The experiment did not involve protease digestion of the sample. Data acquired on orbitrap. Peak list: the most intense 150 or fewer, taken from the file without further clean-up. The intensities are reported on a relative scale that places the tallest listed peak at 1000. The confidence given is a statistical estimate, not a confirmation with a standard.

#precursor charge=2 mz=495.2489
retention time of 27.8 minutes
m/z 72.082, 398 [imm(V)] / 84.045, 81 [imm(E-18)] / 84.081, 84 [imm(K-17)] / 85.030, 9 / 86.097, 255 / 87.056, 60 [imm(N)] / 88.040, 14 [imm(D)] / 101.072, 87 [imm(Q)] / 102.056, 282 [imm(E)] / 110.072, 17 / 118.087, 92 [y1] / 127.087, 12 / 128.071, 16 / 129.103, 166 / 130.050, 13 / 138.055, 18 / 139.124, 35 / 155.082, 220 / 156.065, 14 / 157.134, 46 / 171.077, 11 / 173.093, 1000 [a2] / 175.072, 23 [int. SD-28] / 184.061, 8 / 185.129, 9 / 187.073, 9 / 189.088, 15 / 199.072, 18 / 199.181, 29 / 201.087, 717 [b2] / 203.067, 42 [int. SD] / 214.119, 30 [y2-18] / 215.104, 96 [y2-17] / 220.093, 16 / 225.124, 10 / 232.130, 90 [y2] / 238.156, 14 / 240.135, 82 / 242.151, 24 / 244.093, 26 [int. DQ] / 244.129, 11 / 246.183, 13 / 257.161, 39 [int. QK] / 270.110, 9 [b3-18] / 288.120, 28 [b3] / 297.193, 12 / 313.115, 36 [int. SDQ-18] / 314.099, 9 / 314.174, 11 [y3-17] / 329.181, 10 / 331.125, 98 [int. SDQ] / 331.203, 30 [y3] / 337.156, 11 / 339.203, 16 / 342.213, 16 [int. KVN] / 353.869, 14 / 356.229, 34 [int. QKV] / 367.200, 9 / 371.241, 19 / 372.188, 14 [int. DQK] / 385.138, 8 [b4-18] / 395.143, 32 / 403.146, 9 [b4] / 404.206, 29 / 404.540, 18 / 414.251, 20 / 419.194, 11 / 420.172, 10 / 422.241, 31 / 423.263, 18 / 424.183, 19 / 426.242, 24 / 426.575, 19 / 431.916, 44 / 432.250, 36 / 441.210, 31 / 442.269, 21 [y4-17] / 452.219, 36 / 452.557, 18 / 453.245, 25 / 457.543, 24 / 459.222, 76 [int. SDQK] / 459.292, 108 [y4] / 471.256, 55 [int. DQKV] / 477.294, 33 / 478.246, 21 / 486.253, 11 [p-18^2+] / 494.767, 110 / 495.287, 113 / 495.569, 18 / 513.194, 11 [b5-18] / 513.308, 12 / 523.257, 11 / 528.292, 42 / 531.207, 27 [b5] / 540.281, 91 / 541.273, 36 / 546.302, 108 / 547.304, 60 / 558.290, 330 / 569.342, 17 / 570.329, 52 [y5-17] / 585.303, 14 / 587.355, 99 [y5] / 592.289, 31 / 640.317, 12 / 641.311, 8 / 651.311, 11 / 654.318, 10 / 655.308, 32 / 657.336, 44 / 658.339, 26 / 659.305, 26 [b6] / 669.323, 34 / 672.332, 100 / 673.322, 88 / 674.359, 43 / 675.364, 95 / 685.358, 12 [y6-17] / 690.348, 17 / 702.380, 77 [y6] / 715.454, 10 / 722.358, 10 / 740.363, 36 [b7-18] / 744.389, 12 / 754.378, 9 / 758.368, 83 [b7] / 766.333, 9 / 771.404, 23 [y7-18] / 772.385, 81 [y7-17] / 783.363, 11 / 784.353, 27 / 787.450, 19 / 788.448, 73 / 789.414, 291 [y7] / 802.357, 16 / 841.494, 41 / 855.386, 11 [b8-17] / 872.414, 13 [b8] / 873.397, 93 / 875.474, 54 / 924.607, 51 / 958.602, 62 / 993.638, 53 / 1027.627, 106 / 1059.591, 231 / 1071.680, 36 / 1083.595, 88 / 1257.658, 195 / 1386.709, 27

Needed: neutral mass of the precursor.
988.483 Da, calculated as (m/z − 1.00728) × 2.

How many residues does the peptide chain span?
Its length is 9 residues.

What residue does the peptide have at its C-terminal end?
Valine, V.

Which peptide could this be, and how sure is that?
AESDQKVNV
Est. probability: 0.99
Alternatives: none

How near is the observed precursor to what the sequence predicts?
Theoretical m/z = 495.2485, thus error = +0.7 ppm.